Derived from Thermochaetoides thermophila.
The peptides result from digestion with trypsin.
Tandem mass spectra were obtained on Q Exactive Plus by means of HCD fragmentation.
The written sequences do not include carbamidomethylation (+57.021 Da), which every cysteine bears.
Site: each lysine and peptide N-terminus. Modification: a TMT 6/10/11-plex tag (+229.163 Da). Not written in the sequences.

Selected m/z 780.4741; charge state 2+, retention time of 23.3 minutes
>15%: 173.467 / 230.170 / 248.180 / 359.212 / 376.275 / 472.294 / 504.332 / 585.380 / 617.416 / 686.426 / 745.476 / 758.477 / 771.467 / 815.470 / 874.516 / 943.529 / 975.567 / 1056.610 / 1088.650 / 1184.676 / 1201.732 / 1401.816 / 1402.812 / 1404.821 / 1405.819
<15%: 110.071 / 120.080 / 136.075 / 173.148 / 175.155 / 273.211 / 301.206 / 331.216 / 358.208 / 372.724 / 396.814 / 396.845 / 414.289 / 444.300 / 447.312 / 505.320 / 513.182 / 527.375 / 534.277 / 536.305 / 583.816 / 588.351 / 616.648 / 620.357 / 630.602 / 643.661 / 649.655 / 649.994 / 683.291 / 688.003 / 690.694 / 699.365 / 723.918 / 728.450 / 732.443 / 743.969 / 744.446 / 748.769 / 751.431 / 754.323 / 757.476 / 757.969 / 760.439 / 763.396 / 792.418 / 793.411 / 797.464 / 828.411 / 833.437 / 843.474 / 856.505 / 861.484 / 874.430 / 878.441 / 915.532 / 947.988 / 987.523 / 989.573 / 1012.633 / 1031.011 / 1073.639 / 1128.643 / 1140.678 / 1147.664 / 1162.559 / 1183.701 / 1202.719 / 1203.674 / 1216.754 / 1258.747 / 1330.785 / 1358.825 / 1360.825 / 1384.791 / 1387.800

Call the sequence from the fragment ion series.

Precursor record: m/z 780.4741 | charge 2+ | neutral mass 1558.934 Da.

Starting from water plus a proton (19.018), the y series reads from the C-terminus:
y1 376.275: +357.257 = K(+229.16)
y2 504.332: +128.057 = Q
y3 617.416: +113.084 = L/I
y4 745.476: +128.060 = Q
y5 874.516: +129.040 = E
y6 975.567: +101.051 = T
y7 1088.650: +113.083 = L/I
y8 1201.732: +113.082 = L/I
Step from the final y ion to the whole peptide (MH+): 358.21 = E with the terminal +229.16

With a proton (1.007) as the starting point, the b ladder from the N-terminus reads:
b1 359.212: +358.205 = E with the terminal +229.16
b2 472.294: +113.082 = L/I
b3 585.380: +113.086 = L/I
b4 686.426: +101.046 = T
b5 815.470: +129.044 = E
b6 943.529: +128.059 = Q
b7 1056.610: +113.081 = L/I
b8 1184.676: +128.066 = Q
Gap from the last b ion to MH+ - H2O: 357.25 = K(+229.16)

The match is the peptide ELLTEQLQK. Its calculated mass is 1558.934 Da. Note that the steps do not separate L from I.

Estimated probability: 0.99
Matched peaks: 230.170 (cleaved tag); 331.216 (a1); 359.212 (b1); 376.275 (y1); 444.300 (a2); 472.294 (b2); 504.332 (y2); 585.380 (b3); 617.416 (y3); 686.426 (b4); 728.450 (y4-NH3); 745.476 (y4); 771.467 (precursor-H2O^2); 797.464 (b5-H2O); 815.470 (b5); 856.505 (y5-H2O); 874.516 (y5); 915.532 (a6); 943.529 (b6); 975.567 (y6); 1056.610 (b7); 1088.650 (y7); 1184.676 (b8); 1201.732 (y8)